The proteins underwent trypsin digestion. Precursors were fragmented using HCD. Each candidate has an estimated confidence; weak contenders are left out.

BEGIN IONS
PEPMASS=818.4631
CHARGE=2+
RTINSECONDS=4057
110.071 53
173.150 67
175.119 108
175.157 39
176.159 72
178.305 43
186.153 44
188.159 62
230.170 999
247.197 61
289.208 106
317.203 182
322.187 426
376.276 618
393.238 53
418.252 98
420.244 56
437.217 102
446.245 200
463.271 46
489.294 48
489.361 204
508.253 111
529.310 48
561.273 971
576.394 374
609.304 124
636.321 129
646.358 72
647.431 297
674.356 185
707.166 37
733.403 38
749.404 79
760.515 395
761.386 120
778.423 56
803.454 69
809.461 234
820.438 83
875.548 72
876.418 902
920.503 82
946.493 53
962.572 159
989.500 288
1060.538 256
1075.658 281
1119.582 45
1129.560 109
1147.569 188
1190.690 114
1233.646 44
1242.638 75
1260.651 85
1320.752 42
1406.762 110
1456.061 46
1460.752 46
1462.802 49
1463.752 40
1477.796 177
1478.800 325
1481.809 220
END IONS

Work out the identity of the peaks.
376.276	y1 +K[+229.1629]
489.361	y2 +L
576.394	y3 +S
647.431	y4 +A
760.515	y5 +I
875.548	y6 +D
962.572	y7 +S
1075.658	y8 +L
1190.690	y9 +D
317.203	b1 +[+229.1629]-S
446.245	b2 +E
561.273	b3 +D
674.356	b4 +L
761.386	b5 +S
876.418	b6 +D
989.500	b7 +I
1060.538	b8 +A
1147.569	b9 +S
1260.651	b10 +L
1129.560	b9-H2O
1242.638	b10-H2O
289.208	a1
418.252	a2
646.358	a4
1119.582	a9
809.461	precursor-H2O++
230.170	intact tag

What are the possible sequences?
[+229.1629]-SEDLSDIASLK[+229.1629] (prob. 99%)